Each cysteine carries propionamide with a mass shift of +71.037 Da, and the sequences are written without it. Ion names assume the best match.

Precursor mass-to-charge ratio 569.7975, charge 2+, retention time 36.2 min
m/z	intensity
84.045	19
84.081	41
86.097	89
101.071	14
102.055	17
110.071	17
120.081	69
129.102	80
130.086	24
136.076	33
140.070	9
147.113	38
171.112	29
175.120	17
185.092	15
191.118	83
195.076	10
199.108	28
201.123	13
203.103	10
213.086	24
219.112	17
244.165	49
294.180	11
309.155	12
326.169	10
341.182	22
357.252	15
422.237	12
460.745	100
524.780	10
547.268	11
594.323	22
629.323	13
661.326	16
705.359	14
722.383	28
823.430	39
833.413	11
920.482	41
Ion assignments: 147.113 [y1 +K], 294.180 [y2 +F], 422.237 [y4 +GA], 594.323 [y6 +TA], 722.383 [y7 +Q], 823.430 [y8 +T], 920.482 [y9 +P], 460.745 [y9^2], 219.112 [b2 +AF], 129.102 [y1-H2O], 130.086 [y1-NH3], 705.359 [y7-NH3], 191.118 [a2], 171.112 [int. PT-CO], 199.108 [int. PT], 84.045 [immonium Q-NH3], 84.081 [immonium K-NH3], 101.071 [immonium Q], 120.081 [immonium F]
Hits:
1) AFPTQTAGAFK	99%
Elemental formula: C53H79N13O15; Theoretical neutral mass: 1137.5819 Da; Intensity explained: 63%; Precursor neutral mass: 1137.580 Da

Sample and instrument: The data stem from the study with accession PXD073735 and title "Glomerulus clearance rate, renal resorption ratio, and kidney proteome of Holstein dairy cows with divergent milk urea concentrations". The biological source of the sample is Bos taurus. Sample details: strain: German Holstein; material: kidney cortex and medulla; medium: total mixed ration, 15% crude protein. The protease used was trypsin. Instrument used: Q Exactive HF.